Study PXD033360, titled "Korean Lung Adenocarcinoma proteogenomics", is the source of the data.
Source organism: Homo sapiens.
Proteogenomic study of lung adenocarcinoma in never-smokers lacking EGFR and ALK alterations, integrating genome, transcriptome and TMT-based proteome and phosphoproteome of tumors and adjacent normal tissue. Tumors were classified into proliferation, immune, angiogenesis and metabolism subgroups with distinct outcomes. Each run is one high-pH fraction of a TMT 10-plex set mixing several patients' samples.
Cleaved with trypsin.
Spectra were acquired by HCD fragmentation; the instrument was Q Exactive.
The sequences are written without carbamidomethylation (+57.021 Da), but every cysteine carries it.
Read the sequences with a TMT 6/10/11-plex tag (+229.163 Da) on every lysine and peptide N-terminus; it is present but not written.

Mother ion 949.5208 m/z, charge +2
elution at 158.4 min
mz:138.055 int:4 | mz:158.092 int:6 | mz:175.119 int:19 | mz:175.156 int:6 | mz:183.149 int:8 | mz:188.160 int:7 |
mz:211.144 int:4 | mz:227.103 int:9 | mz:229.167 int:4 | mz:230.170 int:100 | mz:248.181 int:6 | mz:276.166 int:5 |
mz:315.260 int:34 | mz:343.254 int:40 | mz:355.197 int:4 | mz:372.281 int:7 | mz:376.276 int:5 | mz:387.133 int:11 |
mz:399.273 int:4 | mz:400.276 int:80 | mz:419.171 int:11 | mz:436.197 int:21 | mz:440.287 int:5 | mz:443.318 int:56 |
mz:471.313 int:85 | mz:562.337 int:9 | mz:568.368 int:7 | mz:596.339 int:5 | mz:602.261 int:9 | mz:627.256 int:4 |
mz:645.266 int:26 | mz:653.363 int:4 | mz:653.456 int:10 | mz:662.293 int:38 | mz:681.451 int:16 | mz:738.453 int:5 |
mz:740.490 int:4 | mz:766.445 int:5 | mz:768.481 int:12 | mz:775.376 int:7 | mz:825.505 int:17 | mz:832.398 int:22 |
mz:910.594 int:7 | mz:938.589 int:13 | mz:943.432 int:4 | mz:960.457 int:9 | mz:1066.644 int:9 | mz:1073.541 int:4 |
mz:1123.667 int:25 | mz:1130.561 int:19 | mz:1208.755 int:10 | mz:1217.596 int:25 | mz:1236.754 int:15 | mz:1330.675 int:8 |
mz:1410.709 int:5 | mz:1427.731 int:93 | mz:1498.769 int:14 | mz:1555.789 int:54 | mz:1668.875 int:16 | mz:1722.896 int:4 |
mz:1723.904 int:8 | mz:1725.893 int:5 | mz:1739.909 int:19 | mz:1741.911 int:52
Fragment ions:
230.170 intact tag
1427.731 y13
471.313 b3
400.276 b2
443.318 a3
1555.789 y15
343.254 b1
662.293 y5
315.260 a1
645.266 y5-NH3
1217.596 y11
1123.667 b10
832.398 y7
436.197 y3
1130.561 y10
175.119 y1
825.505 b7
681.451 b5
1236.754 b11
1498.769 y14
938.589 b8
768.481 b6
387.133 int PEC
419.171 y3-NH3
1208.755 a11
653.456 a5
960.457 y8
227.103 int PE
1066.644 b9
183.149 int PL-CO
1330.675 y12
568.368 b4
372.281 a2
910.594 a8
775.376 y6
158.092 y1-NH3
596.339 int PLSGLQ
276.166 y2
1410.709 y13-NH3
943.432 y8-NH3
355.197 int PLSG
1073.541 y9
740.490 a6
211.144 int PL
Putative peptide: LGAPLSGLQGLPECTR
Probability: 0.99
Not ruled out: none
PTMs: only the fixed ones
Formula: C79[13C]4H141N22[15N]O25S
Calculated monoisotopic mass: 1897.0294 Da
Source protein: PDZ and LIM domain protein 4 (PDLIM4, P50479)
Position in protein: 242-257
Measured neutral mass: 1897.027 Da
Stretches of unproven order: P12-E13